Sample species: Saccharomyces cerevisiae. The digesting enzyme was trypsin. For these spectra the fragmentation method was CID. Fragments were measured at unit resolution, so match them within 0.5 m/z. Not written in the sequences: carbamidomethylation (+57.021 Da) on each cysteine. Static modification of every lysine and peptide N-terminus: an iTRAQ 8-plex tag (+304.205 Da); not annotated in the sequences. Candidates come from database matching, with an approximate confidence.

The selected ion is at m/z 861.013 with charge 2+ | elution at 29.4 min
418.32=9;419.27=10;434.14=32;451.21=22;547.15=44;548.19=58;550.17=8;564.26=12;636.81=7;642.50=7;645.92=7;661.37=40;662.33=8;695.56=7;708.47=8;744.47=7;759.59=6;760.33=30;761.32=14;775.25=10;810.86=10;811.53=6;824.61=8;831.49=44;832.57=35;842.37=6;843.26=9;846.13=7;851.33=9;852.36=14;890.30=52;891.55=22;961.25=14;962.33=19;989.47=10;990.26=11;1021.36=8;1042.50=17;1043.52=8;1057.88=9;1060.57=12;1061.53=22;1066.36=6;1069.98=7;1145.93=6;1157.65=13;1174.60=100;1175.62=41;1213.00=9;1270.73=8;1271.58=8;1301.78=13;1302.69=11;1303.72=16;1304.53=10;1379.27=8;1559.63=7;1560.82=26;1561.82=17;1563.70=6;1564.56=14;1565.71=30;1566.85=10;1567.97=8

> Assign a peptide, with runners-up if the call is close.
EIPMDAPVLK 95%

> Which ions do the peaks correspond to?
* 434.14 = b1
* 451.21 = y1
* 547.15 = b2
* 564.26 = y2
* 760.33 = y4
* 761.32 = y4 M+1
* 775.25 = b4
* 831.49 = y5
* 890.30 = b5
* 961.25 = b6
* 1060.57 = y7-NH3
* 1157.65 = b8
* 1174.60 = y8
* 1175.62 = y8 M+1
* 1270.73 = b9
* 1271.58 = b9 M+1

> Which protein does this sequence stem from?
Protein AST1 (AST1, P35183), residues 27 to 36.

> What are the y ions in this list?
y1, y2, y4, y5 and y8.

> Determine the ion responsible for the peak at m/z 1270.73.
The peak at m/z 1270.73 is assigned to b9, which represents the first 9 residues (EIPMDAPVL), charge 1+.